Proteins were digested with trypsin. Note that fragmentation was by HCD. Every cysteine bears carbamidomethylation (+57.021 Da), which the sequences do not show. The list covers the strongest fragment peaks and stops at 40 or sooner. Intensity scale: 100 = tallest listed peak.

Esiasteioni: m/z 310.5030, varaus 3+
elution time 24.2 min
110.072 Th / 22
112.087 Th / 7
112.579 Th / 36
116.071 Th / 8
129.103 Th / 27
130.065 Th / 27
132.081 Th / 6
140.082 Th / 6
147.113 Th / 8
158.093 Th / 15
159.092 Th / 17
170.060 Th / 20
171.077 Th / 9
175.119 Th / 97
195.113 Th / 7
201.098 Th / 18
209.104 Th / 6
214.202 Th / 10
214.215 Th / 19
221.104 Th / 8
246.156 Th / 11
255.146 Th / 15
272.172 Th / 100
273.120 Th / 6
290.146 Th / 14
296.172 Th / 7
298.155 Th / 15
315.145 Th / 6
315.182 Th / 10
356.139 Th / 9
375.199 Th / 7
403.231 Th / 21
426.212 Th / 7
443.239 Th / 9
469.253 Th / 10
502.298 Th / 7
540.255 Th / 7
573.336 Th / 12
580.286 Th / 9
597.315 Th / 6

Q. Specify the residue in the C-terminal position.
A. Arginine, i.e. R.

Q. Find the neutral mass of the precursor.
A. Mass (neutral) 928.487 Da, computed as (m/z − 1.00728) × 3.

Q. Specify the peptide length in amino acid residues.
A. Length: 7 residues.

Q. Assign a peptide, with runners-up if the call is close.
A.
1) KWQNTPR [98%]

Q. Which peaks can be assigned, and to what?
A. 112.087 Imm-R-17, 158.093 b2(2+), 159.092 Imm-W, 175.119 y1, 255.146 y2-17, 272.172 y2, 298.155 b2-17, 315.145 internal WQ, 315.182 b2, 426.212 b3-17, 443.239 b3, 469.253 y4-18, 540.255 b4-17, 597.315 y5-18